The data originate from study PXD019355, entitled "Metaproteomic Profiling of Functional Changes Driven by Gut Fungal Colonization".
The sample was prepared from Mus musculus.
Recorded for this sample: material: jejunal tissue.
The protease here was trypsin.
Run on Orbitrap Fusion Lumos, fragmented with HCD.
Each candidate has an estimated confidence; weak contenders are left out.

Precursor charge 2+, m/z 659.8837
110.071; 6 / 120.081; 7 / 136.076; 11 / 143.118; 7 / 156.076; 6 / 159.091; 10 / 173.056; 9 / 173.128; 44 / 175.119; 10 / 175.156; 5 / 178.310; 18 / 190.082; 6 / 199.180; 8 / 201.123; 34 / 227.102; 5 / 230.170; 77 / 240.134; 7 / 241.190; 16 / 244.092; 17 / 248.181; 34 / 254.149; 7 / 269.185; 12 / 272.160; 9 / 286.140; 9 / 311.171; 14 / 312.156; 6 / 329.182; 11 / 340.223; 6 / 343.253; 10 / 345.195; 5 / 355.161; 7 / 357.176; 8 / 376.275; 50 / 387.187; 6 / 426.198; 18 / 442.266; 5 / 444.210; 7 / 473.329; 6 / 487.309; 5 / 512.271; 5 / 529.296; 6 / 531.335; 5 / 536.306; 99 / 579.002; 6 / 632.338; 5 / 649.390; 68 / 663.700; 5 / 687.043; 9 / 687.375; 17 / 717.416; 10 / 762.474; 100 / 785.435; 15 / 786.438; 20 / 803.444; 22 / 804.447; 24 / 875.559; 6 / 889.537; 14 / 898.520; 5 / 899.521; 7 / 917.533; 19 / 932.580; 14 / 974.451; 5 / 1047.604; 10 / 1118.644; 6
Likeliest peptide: SLADGILLC(+57.02)K(+229.16), probability 99%
Modified residues: carbamidomethylation on C9 and a TMT 6/10/11-plex tag on K10
Monoisotopic mass: 1317.7529 Da
Error: -0.1 ppm
Explained intensity: 58%
Cleavages seen: 8 of 9
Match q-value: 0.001
Protein's organism: Mus musculus
Measured neutral mass: 1317.753 Da
Residues the ladder does not order: S1-L2
Annotation:
y4: 762.474
y2: 536.306
whole tag: 230.170
y3: 649.390
y1: 376.275
a2: 173.128
b2: 201.123
b5-H2O: 426.198
internal-ADG: 244.092
y6: 932.580
y7: 1047.604
internal-DG: 173.056
internal-DGI: 286.140
b3: 272.160
internal-LADG: 357.176
b5: 444.210
b3-H2O: 254.149
y5: 875.559
y8: 1118.644
b4: 387.187